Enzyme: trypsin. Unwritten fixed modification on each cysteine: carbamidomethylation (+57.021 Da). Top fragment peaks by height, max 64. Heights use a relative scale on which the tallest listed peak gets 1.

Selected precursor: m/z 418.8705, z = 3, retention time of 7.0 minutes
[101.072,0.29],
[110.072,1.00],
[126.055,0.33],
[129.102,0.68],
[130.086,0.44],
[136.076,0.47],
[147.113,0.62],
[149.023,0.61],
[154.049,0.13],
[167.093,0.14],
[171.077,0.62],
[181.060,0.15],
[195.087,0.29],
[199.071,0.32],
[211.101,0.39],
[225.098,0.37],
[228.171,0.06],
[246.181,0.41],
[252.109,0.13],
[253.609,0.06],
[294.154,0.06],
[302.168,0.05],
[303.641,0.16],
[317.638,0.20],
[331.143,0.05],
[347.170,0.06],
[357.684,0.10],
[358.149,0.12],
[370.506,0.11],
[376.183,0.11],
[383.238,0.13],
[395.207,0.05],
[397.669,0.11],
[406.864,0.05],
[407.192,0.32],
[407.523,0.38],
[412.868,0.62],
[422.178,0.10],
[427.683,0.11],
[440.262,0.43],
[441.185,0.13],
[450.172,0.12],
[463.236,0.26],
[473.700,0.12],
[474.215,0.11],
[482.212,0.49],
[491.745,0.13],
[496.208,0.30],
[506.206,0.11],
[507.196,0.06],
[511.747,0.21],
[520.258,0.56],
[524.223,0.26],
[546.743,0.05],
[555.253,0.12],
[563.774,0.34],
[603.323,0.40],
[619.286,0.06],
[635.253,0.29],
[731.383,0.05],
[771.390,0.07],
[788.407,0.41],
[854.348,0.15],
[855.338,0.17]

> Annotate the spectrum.
110.072: immonium H
129.102: y1-H2O
147.113: y1
412.868: prec-H2O 3+
520.258: y10 2+
136.076: immonium Y
130.086: y1-NH3
440.262: y4
246.181: y2
788.407: y7
603.323: y5
225.098: b5-H2O 2+
563.774: y11 2+
199.071: b2-NH3
496.208: b10-H2O 2+
101.072: a1
635.253: b7-NH3
195.087: internal-GH
524.223: b6
463.236: y8 2+
511.747: y10-NH3 2+
317.638: b7-H2O 2+
855.338: b9-NH3
854.348: b9-H2O
167.093: internal-GH-CO
383.238: y3
491.745: y9 2+
252.109: internal-GGH
358.149: internal-YGH
450.172: b5-NH3
555.253: y11-NH3 2+
376.183: y11 3+
506.206: b6-H2O
427.683: b9-H2O 2+
357.684: y6-NH3 2+
294.154: internal-GHV
507.196: b6-NH3
228.171: y2-H2O
253.609: b6-H2O 2+
302.168: y5 2+
731.383: y6

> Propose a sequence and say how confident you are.
QSGGHGQYGHVK
P(correct): 0.99